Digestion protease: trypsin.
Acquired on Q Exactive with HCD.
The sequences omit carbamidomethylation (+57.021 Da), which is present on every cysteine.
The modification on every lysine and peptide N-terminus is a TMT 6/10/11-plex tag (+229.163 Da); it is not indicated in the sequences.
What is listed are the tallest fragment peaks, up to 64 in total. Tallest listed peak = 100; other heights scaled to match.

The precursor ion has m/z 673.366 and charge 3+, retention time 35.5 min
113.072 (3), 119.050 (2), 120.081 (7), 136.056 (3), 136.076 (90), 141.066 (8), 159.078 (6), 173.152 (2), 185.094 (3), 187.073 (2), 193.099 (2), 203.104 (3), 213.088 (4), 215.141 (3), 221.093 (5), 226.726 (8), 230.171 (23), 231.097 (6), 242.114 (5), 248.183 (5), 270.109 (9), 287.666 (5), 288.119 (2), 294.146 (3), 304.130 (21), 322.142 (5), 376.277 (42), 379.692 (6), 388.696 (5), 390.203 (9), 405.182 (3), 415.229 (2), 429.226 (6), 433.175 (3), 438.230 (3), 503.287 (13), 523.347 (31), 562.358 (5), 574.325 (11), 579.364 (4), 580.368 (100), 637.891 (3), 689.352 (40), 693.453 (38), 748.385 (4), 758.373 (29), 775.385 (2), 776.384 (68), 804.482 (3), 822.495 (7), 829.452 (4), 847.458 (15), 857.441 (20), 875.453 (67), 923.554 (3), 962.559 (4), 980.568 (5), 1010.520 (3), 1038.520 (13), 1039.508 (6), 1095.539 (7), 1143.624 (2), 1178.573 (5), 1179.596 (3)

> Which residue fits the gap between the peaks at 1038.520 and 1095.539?
Gap: 57.019 | Match: glycine (G) | Residue mass: 57.021

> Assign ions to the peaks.
376.277: y1 | 523.347: y2 | 580.368: y3 | 693.453: y4 | 822.495: y5 | 980.568: y7 | 1143.624: y8 | 390.203: b1 | 503.287: b2 | 574.325: b3 | 689.352: b4 | 776.384: b5 | 875.453: b6 | 1038.520: b7 | 1095.539: b8 | 562.358: y3-H2O | 804.482: y5-H2O | 962.559: y7-H2O | 857.441: b6-H2O | 1178.573: b9-H2O | 748.385: a5 | 847.458: a6 | 1010.520: a7 | 141.066: int. GT-H2O | 159.078: int. GT | 187.073: int. AD | 193.099: int. YG-CO | 203.104: int. TE-CO | 213.088: int. TE-H2O | 221.093: int. YG | 231.097: int. TE | 270.109: int. GTE-H2O | 288.119: int. GTE | 304.130: int. YGT-H2O | 322.142: int. YGT | 120.081: imm(F) | 136.076: imm(Y) | 230.171: intact tag | 1039.508: b7 isotope

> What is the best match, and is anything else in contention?
CLADSVYGTELGFK
Match confidence: high

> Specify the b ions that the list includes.
b1, b2, b3, b4, b5, b6, b7 and b8.

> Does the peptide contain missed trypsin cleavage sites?
None.